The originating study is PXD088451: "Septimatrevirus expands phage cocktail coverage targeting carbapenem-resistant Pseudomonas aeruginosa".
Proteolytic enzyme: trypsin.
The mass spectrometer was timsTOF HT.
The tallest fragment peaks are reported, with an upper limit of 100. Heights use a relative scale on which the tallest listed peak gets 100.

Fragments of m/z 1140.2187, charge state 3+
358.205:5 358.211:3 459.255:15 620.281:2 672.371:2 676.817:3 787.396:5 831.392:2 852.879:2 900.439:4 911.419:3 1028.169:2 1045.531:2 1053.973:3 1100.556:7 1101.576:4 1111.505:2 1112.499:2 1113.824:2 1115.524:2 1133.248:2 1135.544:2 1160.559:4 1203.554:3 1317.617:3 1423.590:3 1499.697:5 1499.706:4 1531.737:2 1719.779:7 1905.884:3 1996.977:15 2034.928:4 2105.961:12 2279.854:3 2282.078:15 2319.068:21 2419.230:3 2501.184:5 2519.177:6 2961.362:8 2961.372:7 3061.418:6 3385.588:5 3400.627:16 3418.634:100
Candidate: M(ox)AVHDAASSNPAALFGYVSEANVSINNNVTPNK, fairly high, 90%
Modified residues: oxidation on M1
Precursor error: +2.4 ppm
Intensity explained: 62%
Cleavages seen: 14 of 32
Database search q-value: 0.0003
Precursor neutral mass: 3417.634 Da
Fragment assignments: 358.211 = y_3, 459.255 = y_4, 620.281 = b_13²⁺, 672.371 = y_6, 676.817 = b_14²⁺, 1100.556 = y_10, 1203.554 = b_24²⁺, 1499.697 = b_15, 1719.779 = b_17, 1905.884 = b_19, 2034.928 = b_20, 2105.961 = b_21, 2319.068 = b_23, 2419.230 = y_23, 2501.184 = b_25-H2O, 2519.177 = b_25, 3061.418 = b_30, 3418.634 = precursor